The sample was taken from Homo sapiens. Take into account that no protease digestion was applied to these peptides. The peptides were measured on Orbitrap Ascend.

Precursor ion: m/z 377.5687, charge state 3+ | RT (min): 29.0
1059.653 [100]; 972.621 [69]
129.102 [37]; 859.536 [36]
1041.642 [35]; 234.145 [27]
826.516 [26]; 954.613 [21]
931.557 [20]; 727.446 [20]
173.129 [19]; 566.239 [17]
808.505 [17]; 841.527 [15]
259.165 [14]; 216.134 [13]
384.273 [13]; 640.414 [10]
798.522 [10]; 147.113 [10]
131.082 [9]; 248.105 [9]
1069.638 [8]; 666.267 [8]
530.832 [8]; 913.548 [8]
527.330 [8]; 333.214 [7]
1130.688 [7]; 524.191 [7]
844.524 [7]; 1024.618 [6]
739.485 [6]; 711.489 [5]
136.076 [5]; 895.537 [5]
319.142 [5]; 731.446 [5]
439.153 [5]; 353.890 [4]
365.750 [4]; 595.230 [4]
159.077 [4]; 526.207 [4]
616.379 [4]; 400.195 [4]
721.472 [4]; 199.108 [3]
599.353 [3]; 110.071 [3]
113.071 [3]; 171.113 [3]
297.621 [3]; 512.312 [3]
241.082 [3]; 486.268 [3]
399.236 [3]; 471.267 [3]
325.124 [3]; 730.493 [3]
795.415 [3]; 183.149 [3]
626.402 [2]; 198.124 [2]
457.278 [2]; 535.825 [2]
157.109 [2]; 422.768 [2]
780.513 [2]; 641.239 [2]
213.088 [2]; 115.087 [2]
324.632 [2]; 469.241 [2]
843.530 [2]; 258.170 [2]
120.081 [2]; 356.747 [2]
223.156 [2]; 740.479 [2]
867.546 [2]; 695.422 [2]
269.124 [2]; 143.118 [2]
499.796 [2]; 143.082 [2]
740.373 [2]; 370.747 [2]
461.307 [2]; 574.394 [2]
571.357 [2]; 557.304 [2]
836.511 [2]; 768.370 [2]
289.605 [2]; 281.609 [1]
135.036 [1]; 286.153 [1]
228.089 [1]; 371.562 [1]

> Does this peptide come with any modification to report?
None to report.

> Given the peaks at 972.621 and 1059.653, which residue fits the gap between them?
Gap 87.032: serine (S), residue mass 87.032.

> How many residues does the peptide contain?
Length: 10 residues.

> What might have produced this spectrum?
ASIERIKVSK
Confidence in the match: 99%
Other possibilities: n/a

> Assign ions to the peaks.
| m/z | ion |
|---|---|
| 1059.653 | y9 |
| 972.621 | y8 |
| 129.102 | y1-H2O |
| 859.536 | y7 |
| 1041.642 | y9-H2O |
| 234.145 | y2 |
| 954.613 | y8-H2O |
| 841.527 | y7-H2O |
| 216.134 | y2-H2O |
| 147.113 | y1 |
| 131.082 | a2 |
| 527.330 | internal-ERIK |
| 333.214 | y3 |
| 1130.688 | p |
| 353.890 | y9+++ |
| 365.750 | y6++ |
| 159.077 | b2 |
| 486.268 | internal-SIER |
| 399.236 | internal-IER |
| 730.493 | y6 |
| 356.747 | y6-H2O++ |
| 461.307 | y4 |
| 574.394 | y5 |
| 557.304 | b5 |
| 286.153 | internal-ER |
| 371.562 | p-H2O+++ |